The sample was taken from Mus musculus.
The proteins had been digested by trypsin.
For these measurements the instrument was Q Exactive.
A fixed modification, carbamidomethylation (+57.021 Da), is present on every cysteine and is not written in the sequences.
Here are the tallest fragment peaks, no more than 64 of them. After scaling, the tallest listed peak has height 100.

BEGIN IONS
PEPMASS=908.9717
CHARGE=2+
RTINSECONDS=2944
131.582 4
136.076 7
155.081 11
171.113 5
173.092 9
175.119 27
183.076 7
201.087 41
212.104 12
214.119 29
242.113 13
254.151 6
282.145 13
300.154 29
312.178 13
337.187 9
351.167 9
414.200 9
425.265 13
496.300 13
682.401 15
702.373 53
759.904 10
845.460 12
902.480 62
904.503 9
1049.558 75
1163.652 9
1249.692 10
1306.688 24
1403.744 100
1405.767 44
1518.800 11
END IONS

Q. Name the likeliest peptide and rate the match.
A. EAVNPGSLFGYSVALHR
How sure: 99%

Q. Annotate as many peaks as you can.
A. 136.076: imm. Y | 155.081: int PG | 171.113: int AV | 173.092: a2 | 175.119: y1 | 183.076: b2-H2O | 201.087: b2 | 212.104: int NP | 214.119: int VN | 242.113: int PGS | 282.145: b3-H2O | 300.154: b3 | 312.178: y2 | 414.200: b4 | 425.265: y3 | 496.300: y4 | 682.401: y6 | 702.373: y13^2+ | 845.460: y7 | 902.480: y8 | 1049.558: y9 | 1249.692: y11 | 1306.688: y12 | 1403.744: y13

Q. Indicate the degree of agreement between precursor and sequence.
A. Theoretical m/z = 908.9707, thus error = +1.1 ppm.